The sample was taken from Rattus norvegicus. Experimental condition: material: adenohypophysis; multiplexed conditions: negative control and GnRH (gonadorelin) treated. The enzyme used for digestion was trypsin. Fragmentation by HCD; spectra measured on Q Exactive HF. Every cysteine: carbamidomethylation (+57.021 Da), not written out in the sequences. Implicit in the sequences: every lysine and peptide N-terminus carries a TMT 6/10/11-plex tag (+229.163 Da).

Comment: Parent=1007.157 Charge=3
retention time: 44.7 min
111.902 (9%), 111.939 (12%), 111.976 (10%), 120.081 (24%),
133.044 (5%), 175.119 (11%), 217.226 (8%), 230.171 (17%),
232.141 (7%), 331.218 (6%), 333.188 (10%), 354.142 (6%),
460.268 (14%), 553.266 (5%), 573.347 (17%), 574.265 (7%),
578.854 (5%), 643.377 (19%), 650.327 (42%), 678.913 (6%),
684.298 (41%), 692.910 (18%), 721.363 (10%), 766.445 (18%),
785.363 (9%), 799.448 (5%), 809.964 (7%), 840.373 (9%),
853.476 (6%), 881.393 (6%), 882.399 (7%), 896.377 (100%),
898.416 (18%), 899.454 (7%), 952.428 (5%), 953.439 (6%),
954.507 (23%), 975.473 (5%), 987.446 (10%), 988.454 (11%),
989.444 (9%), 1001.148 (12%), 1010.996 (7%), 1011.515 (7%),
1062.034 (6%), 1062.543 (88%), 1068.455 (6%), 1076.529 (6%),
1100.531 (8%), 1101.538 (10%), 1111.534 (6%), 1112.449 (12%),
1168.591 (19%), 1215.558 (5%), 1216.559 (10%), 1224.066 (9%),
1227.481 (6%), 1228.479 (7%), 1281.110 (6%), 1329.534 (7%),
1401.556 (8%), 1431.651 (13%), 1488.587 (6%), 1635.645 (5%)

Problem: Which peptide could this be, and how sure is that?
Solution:
  TELPEKEVFSSSDTDPDMAFCR [very strong, 99%]

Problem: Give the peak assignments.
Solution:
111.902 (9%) [?], 111.939 (12%) [?], 111.976 (10%) [?], 120.081 (24%) [immonium F],
133.044 (5%) [immonium C(cam)], 175.119 (11%) [y1], 217.226 (8%) [?], 230.171 (17%) [tag ion],
232.141 (7%) [?], 331.218 (6%) [b1], 333.188 (10%) [?], 354.142 (6%) [?],
460.268 (14%) [b2], 553.266 (5%) [?], 573.347 (17%) [b3], 574.265 (7%) [?],
578.854 (5%) [b6++], 643.377 (19%) [b7++], 650.327 (42%) [?], 678.913 (6%) [?],
684.298 (41%) [y5], 692.910 (18%) [b8++], 721.363 (10%) [?], 766.445 (18%) [b9++],
785.363 (9%) [?], 799.448 (5%) [b5], 809.964 (7%) [b10++], 840.373 (9%) [?],
853.476 (6%) [b11++], 881.393 (6%) [?], 882.399 (7%) [?], 896.377 (100%) [y7],
898.416 (18%) [?], 899.454 (7%) [?], 952.428 (5%) [?], 953.439 (6%) [?],
954.507 (23%) [b13++], 975.473 (5%) [?], 987.446 (10%) [?], 988.454 (11%) [?],
989.444 (9%) [?], 1001.148 (12%) [precursor-H2O+++], 1010.996 (7%) [?], 1011.515 (7%) [?],
1062.034 (6%) [?], 1062.543 (88%) [b15++], 1068.455 (6%) [?], 1076.529 (6%) [?],
1100.531 (8%) [?], 1101.538 (10%) [?], 1111.534 (6%) [?], 1112.449 (12%) [y9],
1168.591 (19%) [b17++], 1215.558 (5%) [y19-NH3++], 1216.559 (10%) [?], 1224.066 (9%) [y19++],
1227.481 (6%) [y10], 1228.479 (7%) [y10 M+1], 1281.110 (6%) [?], 1329.534 (7%) [?],
1401.556 (8%) [y12], 1431.651 (13%) [?], 1488.587 (6%) [y13], 1635.645 (5%) [y14]

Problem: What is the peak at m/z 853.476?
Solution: m/z 853.476: b11++, the first 11 residues (TELPEKEVFSS), charge 2+.

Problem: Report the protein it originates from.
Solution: Multifunctional procollagen lysine hydroxylase and glycosyltransferase LH3 (Plod3, Q5U367), residues 477 to 498.

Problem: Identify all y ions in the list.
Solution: y1, y5, y7, y9, y10, y12, y13, y14 and y19.

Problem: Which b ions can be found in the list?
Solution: b1, b2, b3, b5, b6, b7, b8, b9, b10, b11, b13, b15 and b17.